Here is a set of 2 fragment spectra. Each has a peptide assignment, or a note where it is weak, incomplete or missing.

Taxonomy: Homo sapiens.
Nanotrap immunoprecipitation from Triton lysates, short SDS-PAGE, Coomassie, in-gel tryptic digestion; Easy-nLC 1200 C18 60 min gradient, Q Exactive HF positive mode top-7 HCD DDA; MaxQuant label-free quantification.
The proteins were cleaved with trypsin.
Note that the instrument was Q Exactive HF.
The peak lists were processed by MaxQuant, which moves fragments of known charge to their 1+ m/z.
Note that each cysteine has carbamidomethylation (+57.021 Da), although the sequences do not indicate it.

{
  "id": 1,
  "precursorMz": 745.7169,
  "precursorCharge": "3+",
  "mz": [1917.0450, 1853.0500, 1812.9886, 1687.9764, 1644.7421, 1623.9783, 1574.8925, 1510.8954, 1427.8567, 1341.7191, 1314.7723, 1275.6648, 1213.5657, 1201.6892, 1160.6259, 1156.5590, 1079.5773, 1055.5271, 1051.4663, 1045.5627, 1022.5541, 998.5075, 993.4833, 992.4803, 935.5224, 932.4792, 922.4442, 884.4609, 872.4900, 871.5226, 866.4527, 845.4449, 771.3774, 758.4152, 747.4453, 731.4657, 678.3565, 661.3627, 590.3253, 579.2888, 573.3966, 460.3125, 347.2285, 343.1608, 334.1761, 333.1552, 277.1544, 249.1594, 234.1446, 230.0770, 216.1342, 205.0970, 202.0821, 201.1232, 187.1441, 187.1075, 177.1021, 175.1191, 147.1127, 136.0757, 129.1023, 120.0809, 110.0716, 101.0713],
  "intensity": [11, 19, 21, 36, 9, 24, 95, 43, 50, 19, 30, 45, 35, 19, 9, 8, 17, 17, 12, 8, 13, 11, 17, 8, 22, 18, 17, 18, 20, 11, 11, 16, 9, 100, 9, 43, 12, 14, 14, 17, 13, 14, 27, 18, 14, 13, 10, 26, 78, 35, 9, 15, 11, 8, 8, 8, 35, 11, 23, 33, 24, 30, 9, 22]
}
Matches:
- GFQLTHSLGGGTGSGM(ox)GTLLISK (uncertain, 50%)
- GFQLTHSLGGGTGSGM(ox)GTLLLSK (uncertain, 50%)
Mass alone cannot separate the I and L versions.
Interpreted peaks (first sequence): 234.1446 -> y(2), 731.4657 -> y(7), 177.1021 -> a(2), 120.0809 -> Imm-F, 347.2285 -> y(3), 129.1023 -> y(1)-H2O, 147.1127 -> y(1), 101.0713 -> Imm-Q, 935.5224 -> y(9), 884.4609 -> b(8), 1055.5271 -> b(11), 1079.5773 -> y(11), 205.0970 -> b(2), 460.3125 -> y(4), 573.3966 -> y(5), 1022.5541 -> y(10), 333.1552 -> b(3), 866.4527 -> b(8)-H2O, 202.0821 -> int(GSG), 871.5226 -> y(9)-CH4SO, 998.5075 -> b(10), 110.0716 -> Imm-H, 771.3774 -> b(7), 1644.7421 -> b(18)-H2O, 216.1342 -> y(2)-H2O

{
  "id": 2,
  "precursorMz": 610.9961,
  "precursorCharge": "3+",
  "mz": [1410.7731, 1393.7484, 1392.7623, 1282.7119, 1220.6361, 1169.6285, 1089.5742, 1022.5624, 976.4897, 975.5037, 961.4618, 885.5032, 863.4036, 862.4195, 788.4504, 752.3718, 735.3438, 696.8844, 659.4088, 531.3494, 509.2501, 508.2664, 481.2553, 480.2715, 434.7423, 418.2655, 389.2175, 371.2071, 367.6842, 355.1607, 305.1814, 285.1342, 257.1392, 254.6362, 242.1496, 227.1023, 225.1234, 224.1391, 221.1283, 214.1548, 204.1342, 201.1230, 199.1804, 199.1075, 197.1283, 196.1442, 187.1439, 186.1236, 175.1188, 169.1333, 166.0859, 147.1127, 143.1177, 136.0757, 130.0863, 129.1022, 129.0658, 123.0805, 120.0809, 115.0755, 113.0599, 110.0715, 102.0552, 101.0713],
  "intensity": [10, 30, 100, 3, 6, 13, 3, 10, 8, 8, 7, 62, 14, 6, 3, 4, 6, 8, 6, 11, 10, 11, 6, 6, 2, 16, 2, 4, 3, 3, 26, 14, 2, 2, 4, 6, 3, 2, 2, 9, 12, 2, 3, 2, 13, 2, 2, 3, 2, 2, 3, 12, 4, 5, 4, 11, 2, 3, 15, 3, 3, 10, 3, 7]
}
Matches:
- TYRQLFHPEQLITGK (favoured, 65%)
- TYRQIFHPEQLITGK (outside chance, 25%)
Mass alone cannot separate the I and L versions.
Interpreted peaks (first sequence): 1392.7623 -> y(12)-H2O, 885.5032 -> y(8), 1393.7484 -> y(12)-NH3, 305.1814 -> y(3), 418.2655 -> y(4), 120.0809 -> Imm-F, 285.1342 -> int(FH), 1169.6285 -> y(10), 147.1127 -> y(1), 204.1342 -> y(2), 531.3494 -> y(5), 129.1022 -> y(1)-H2O, 1410.7731 -> y(12), 110.0715 -> Imm-H, 1022.5624 -> y(9), 214.1548 -> int(QL-CO), 696.8844 -> y(12)-H2O 2+, 101.0713 -> Imm-Q, 227.1023 -> int(PE), 659.4088 -> y(6), 136.0757 -> Imm-Y, 130.0863 -> y(1)-NH3, 242.1496 -> int(QL), 1282.7119 -> y(11), 186.1236 -> y(2)-H2O, 102.0552 -> Imm-E, 788.4504 -> y(7), 355.1607 -> int(PEQ), 199.1075 -> int(PE-CO), 257.1392 -> int(FH-CO), 389.2175 -> int(QLF), 201.1230 -> y(4)-NH3 2+, 434.7423 -> y(8)-NH3 2+